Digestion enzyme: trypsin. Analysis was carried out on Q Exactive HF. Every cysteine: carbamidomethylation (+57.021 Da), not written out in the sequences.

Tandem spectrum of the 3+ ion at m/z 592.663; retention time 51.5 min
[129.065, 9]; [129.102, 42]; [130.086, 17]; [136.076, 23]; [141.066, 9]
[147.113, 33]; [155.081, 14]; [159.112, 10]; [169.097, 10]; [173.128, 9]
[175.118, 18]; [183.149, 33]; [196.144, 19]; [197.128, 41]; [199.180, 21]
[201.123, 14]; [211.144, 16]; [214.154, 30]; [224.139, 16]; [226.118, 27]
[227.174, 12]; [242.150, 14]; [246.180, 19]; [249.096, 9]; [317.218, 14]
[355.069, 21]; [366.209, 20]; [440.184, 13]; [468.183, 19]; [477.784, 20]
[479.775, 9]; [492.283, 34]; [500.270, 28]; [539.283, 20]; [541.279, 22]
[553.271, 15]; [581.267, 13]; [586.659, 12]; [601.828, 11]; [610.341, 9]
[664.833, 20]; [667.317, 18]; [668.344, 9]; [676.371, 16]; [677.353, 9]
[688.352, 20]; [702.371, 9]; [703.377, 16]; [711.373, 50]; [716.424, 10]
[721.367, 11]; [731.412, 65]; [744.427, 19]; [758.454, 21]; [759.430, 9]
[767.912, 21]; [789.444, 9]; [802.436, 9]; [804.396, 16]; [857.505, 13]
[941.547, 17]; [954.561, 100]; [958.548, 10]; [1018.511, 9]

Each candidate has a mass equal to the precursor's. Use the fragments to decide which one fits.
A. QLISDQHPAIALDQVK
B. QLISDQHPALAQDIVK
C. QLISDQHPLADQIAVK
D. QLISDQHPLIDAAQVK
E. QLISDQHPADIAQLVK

C
Ion types: b and y; matched: 9 for A, 9 for B, 12 for C, 10 for D and 10 for E.

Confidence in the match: confident
Peak annotations:
| m/z | ion |
|---|---|
| 129.102 | y1-H2O+ |
| 130.086 | y1-NH3+ |
| 147.113 | y1+ |
| 159.112 | y3++ |
| 214.154 | a2+ |
| 224.139 | b2-H2O+ |
| 242.150 | b2+ |
| 246.180 | y2+ |
| 317.218 | y3+ |
| 468.183 | int. SDQH |
| 477.784 | y9++ |
| 539.283 | b5-H2O+ |
| 586.659 | prec-H2O+++ |
| 601.828 | y11-NH3++ |
| 610.341 | y11++ |
| 664.833 | b12-H2O++ |
| 702.371 | y13-H2O++ |
| 711.373 | y13++ |
| 721.367 | b13-H2O++ |
| 744.427 | y7+ |
| 767.912 | y14++ |
| 804.396 | b7-H2O+ |
| 857.505 | y8+ |
| 954.561 | y9+ |